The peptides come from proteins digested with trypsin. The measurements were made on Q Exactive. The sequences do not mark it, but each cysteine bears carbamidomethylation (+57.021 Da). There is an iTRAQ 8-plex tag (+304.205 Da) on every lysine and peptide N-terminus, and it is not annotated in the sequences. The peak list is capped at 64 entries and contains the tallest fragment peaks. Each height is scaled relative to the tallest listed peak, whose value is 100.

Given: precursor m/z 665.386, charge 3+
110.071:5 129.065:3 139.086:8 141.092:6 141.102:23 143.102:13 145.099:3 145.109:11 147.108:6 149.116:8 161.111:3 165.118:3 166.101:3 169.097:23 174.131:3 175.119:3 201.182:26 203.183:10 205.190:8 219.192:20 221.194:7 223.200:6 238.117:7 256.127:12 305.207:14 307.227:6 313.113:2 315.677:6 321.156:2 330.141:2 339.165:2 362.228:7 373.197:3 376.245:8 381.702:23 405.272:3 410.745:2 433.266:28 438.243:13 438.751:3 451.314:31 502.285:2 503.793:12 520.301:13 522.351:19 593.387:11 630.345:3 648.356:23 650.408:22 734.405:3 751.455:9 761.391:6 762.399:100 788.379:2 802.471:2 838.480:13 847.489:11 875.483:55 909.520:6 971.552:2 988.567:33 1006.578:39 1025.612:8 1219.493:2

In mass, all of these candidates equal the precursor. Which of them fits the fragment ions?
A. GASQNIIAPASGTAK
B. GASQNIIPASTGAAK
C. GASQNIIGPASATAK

It's B: GASQNIIPASTGAAK.

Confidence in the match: 99%
Explained peaks:
129.065 → int. GA
141.102 → int. PA-CO
169.097 → int. PA
238.117 → int. PAS-H2O
256.127 → int. PAS
330.141 → int. SQN
362.228 → b1
405.272 → a2
410.745 → y6-H2O^2
433.266 → b2
451.314 → y1
502.285 → b3-H2O
503.793 → y8^2
520.301 → b3
522.351 → y2
593.387 → y3
630.345 → b4-H2O
648.356 → b4
650.408 → y4
734.405 → a5
751.455 → y5
762.399 → b5
838.480 → y6
847.489 → a6
875.483 → b6
909.520 → y7
988.567 → b7
1006.578 → y8